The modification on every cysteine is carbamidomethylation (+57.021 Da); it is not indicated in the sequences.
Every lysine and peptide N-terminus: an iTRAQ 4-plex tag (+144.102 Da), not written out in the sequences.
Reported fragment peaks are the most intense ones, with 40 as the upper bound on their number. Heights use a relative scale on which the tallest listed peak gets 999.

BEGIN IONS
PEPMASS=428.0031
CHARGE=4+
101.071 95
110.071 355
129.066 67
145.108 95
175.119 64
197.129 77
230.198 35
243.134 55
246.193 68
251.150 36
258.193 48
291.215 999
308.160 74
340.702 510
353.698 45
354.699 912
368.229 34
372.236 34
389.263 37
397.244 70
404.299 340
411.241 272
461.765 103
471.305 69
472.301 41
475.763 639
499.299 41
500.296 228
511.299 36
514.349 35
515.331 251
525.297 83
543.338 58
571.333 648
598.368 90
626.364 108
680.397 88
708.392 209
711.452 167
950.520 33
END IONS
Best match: LNQAHLEVQQLK
Assignment confidence: confident, 99%
Close rivals: none
Mods: only the fixed ones
Precursor mass error: -2.5 ppm
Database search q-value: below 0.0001
Protein: Outer dense fiber protein 2 (Odf2, A3KGV1)
Taxon: Mus musculus
Assigned peaks: 101.07 -> Q immonium | 110.07 -> H immonium | 145.11 -> cleaved tag | 230.20 -> a1 | 243.13 -> int. LE | 251.15 -> int. HL | 258.19 -> b1 | 291.22 -> y1 | 354.70 -> b5²⁺ | 372.24 -> b2 | 404.30 -> y2 | 411.24 -> b6²⁺ | 472.30 -> a3 | 475.76 -> b7²⁺ | 500.30 -> b3 | 514.35 -> y3-H2O | 515.33 -> y3-NH3 | 525.30 -> b8²⁺ | 543.34 -> a4 | 571.33 -> b4 | 680.40 -> a5 | 708.39 -> b5 | 950.52 -> b7

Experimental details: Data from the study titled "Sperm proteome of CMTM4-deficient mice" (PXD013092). The material is from Mus musculus. Conditions of this sample: material: sperm; itraq mix: Cmtm4 knockout and wild type. The peptides come from proteins digested with trypsin. Instrument = Q Exactive.